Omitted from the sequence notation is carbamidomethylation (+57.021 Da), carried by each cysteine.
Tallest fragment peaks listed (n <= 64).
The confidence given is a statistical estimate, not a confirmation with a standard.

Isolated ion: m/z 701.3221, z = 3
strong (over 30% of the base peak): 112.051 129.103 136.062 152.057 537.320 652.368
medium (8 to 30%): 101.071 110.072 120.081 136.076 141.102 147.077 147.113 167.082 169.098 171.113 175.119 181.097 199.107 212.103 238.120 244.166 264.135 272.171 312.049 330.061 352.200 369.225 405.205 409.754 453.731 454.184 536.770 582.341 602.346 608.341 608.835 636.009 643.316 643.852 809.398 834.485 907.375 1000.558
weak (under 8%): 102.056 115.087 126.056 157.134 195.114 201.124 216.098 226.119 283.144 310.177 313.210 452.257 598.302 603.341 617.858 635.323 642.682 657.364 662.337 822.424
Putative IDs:
- IT[Phospho]KLY[Phospho]QQGNARAAHQDK [fairly confident, 90%]
Elemental formula: C83H138N28O32P2
Theoretical neutral mass: 2100.9507 Da
Mass error: -3.0 ppm
Share of listed intensity explained: 18%
Backbone bonds with an ion: 6 of 16
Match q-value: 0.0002
Peaks accounted for:
- 147.113: y1+
- 264.135: y4++
- 598.302: y5+
- 662.337: y12++
- 212.103: b3++
- 907.375: b6+
- 454.184: b6++
- 129.103: y1-H2O+
- 809.398: b6-H3PO4+
- 405.205: b6-H3PO4++
- 101.071: immonium Q
- 110.072: immonium H
- 136.076: immonium Y

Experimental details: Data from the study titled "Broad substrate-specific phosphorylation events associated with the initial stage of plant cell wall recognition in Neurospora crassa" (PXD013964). The sample analysed here came from Neurospora crassa. For digestion, trypsin was used. Instrument: Q Exactive.